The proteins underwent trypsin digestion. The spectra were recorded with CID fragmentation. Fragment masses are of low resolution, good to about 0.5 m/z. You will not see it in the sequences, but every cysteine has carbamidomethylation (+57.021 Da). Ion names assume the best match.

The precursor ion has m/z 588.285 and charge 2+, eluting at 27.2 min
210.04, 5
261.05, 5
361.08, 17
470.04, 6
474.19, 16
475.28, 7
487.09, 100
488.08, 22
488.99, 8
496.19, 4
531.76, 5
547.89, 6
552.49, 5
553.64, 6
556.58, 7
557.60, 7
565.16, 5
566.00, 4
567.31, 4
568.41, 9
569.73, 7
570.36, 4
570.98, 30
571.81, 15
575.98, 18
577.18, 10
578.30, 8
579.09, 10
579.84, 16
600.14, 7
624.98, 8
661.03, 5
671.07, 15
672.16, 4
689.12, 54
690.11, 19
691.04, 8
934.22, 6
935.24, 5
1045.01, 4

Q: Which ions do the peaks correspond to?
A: 261.05 y2 +NK, 487.09 y4 +PE, 600.14 y5 +I, 474.19 y8^2+ +M[Oxidation]EA, 531.76 y9^2+ +D, 575.98 b5, 689.12 b6 +I, 470.04 y4-NH3, 671.07 y6 or b6-H2O, 579.09 precursor-H2O^2+, 488.08 y4 13C, 690.11 b6 13C

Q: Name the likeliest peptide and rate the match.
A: LDM[Oxidation]EAIPENK
Posterior probability: 99%

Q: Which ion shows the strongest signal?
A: m/z 487.09 is labelled y4, which refers to the last 4 residues (PENK), charge 1+.